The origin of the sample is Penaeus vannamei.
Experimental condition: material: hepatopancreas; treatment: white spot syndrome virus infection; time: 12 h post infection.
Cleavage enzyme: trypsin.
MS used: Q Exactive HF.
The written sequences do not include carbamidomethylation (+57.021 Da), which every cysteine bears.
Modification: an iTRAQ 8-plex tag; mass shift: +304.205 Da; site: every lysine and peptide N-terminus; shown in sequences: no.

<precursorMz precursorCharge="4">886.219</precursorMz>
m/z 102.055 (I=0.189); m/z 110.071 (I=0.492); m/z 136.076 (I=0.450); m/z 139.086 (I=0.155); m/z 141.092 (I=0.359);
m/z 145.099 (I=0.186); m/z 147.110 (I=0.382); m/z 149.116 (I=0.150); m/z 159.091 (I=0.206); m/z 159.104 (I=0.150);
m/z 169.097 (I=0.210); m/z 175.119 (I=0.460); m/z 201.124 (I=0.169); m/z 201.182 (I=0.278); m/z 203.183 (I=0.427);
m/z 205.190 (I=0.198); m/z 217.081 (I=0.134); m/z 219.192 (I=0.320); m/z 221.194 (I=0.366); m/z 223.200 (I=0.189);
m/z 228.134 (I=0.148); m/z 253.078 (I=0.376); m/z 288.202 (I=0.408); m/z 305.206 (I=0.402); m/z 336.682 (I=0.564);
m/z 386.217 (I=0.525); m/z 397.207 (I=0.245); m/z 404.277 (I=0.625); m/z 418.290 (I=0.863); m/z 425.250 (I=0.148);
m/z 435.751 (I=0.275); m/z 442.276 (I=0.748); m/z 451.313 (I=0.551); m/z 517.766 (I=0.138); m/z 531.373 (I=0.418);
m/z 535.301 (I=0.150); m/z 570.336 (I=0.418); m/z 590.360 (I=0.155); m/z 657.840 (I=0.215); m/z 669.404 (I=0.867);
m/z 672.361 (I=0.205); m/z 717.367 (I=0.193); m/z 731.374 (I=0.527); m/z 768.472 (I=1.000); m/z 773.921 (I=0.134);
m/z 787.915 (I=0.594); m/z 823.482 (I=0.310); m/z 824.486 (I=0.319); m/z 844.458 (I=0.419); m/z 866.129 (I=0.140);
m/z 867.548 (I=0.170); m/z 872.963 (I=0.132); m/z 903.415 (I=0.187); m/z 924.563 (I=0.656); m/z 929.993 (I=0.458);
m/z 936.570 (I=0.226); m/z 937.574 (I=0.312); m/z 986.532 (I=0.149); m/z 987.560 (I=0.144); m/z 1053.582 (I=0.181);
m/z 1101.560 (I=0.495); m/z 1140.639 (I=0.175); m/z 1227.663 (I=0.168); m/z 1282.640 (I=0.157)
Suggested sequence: VWVSDQTHGFILGNIDDLSSEGVVVQPVAR
Assignment confidence: high, 99%
Elemental formula: C151[13C]7H249N42[15N]O49; Calculated monoisotopic mass: 3540.8520 Da; Intensity explained: 47%; Bond coverage: 19 of 29; Source protein: Myosin heavy chain 95F (C7M84_004924, A0A3R7N3Q3); Position in protein: 7-36; Order not shown by the fragments: V3-G9, S20-E21, P27-A29
Peak identities:
ion	m/z
immonium E	102.055
immonium H	110.071
immonium W	159.091
y1	175.119
internal LS	201.124
internal SE	217.081
internal NI	228.134
b1	404.277
y4-NH3	425.250
y4	442.276
y5	570.336
b2	590.360
b9(2+)	657.840
y6	669.404
b10(2+)	731.374
y7	768.472
b11(2+)	787.915
b12(2+)	844.458
y8	867.548
b13(2+)	872.963
y9	924.563
b14(2+)	929.993
b15(2+)	986.532
b17(2+)	1101.560
y11	1140.639
y12	1227.663